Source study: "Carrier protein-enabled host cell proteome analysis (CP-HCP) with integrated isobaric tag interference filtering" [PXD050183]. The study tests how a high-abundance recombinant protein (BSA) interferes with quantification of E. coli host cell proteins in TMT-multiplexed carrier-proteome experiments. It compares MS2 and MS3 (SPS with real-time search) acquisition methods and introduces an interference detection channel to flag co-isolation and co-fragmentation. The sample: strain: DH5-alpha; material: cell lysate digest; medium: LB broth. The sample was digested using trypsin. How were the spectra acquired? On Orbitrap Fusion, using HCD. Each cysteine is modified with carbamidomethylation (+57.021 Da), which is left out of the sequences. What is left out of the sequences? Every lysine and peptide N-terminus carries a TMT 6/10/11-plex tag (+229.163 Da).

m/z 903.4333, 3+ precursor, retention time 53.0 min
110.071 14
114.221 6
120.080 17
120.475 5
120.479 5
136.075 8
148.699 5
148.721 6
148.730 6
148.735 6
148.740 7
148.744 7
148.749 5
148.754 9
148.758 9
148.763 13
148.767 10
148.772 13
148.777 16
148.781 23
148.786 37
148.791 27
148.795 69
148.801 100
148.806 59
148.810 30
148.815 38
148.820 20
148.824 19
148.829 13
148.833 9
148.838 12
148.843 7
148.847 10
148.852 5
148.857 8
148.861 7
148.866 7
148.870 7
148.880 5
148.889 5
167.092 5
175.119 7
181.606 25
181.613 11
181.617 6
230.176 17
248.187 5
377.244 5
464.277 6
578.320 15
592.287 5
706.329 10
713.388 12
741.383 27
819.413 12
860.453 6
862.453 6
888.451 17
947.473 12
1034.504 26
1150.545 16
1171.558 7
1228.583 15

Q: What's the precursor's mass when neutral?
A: 2707.278 Da [(m/z − 1.00728) × 3].

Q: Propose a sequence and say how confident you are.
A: FSNYFFDTTQGHSQINGCTVR - 99%

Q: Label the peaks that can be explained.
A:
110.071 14 imm(H)
114.221 6 n/a
120.080 17 imm(F)
120.475 5 n/a
120.479 5 n/a
136.075 8 imm(Y)
148.699 5 n/a
148.721 6 n/a
148.730 6 n/a
148.735 6 n/a
148.740 7 n/a
148.744 7 n/a
148.749 5 n/a
148.754 9 n/a
148.758 9 n/a
148.763 13 n/a
148.767 10 n/a
148.772 13 n/a
148.777 16 n/a
148.781 23 n/a
148.786 37 n/a
148.791 27 n/a
148.795 69 n/a
148.801 100 n/a
148.806 59 n/a
148.810 30 n/a
148.815 38 n/a
148.820 20 n/a
148.824 19 n/a
148.829 13 n/a
148.833 9 n/a
148.838 12 n/a
148.843 7 n/a
148.847 10 n/a
148.852 5 n/a
148.857 8 n/a
148.861 7 n/a
148.866 7 n/a
148.870 7 n/a
148.880 5 n/a
148.889 5 n/a
167.092 5 n/a
175.119 7 y1
181.606 25 n/a
181.613 11 n/a
181.617 6 n/a
230.176 17 n/a
248.187 5 n/a
377.244 5 b1
464.277 6 b2
578.320 15 b3
592.287 5 y5
706.329 10 y6
713.388 12 n/a
741.383 27 b4
819.413 12 y7
860.453 6 a5
862.453 6 n/a
888.451 17 b5
947.473 12 y8
1034.504 26 y9
1150.545 16 b7
1171.558 7 y10
1228.583 15 y11

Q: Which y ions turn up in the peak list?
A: y1, y5, y6, y7, y8, y9, y10 and y11.

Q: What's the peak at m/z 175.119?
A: The ion at m/z 175.119 is y1, corresponding to the last residue (R), charge 1+.